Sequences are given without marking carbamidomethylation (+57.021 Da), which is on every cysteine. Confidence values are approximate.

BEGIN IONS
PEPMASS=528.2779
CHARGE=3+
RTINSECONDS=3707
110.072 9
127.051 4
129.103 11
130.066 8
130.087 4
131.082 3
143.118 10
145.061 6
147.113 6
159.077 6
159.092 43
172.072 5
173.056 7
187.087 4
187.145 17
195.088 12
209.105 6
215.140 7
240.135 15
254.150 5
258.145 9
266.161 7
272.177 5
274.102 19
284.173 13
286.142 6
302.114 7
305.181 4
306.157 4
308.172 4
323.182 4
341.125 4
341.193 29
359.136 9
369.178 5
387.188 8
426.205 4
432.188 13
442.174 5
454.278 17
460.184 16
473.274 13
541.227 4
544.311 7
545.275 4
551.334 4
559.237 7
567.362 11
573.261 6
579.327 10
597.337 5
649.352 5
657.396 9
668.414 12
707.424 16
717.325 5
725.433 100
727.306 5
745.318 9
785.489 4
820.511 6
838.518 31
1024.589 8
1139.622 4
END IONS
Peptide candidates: {"N[Deamidated]GITGDWIGTLIGHK": 0.98}
Modified residues: deamidation on N1
Precursor mass error: -2.0 ppm
Matched intensity: 76%
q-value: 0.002
Source protein: Serine-threonine kinase receptor-associated protein (FUG_LOCUS220957, A0A2H3G5K8)
Protein's organism: Gibberella zeae
Observed mass: 1581.812 Da
Residues the ladder does not order: N1-G2
Peak assignments:
110.072: H immonium
129.103: y1-H2O
130.087: y1-NH3
131.082: TG-CO internal
145.061: a2
147.113: y1
159.077: TG internal
159.092: W immonium
173.056: b2
187.145: IT-CO internal
195.088: GH internal
215.140: IT internal
258.145: a3
266.161: y2-H2O
274.102: TGD internal
284.173: y2
286.142: b3
302.114: DW internal
308.172: IGH internal
323.182: y3-H2O
341.193: y3
359.136: GDW internal
369.178: b4-H2O
387.188: b4
454.278: y4
460.184: TGDW internal
541.227: b6-H2O
559.237: b6
567.362: y5
649.352: y12 2+
668.414: y6
707.424: y7-H2O
717.325: a7
725.433: y7
727.306: b7-H2O
745.318: b7
820.511: y8-H2O
838.518: y8
1024.589: y9
1139.622: y10

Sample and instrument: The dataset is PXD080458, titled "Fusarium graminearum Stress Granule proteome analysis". Sample species: Fusarium graminearum. Conditions of this sample: extract: stress granule-enriched fraction. Digestion protease: trypsin. Mass spectrometer: Q Exactive.